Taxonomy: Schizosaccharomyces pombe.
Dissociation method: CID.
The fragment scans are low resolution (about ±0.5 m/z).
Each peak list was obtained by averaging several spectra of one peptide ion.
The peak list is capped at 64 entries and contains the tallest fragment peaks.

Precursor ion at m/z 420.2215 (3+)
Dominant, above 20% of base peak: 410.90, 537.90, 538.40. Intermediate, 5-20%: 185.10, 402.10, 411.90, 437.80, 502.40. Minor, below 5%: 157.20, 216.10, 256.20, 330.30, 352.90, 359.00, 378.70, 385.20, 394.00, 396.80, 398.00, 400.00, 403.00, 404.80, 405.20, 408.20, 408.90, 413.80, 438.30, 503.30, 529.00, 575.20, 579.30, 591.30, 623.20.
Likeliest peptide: ALAESQRPSSGR
Confidence: 0.99
PTMs: none
Calculated monoisotopic mass: 1257.6426 Da
Matched intensity: 55%
Cleavages seen: 4 of 11
Protein match: Eukaryotic translation initiation factor 4 gamma (tif471, Q10475)
Residues: 1271-1282
Protein's organism: Schizosaccharomyces pombe
What each peak is: 437.80: y8++; 502.40: y9++; 537.90: y10++; 359.00: y10+++; 396.80: y11+++; 185.10: b2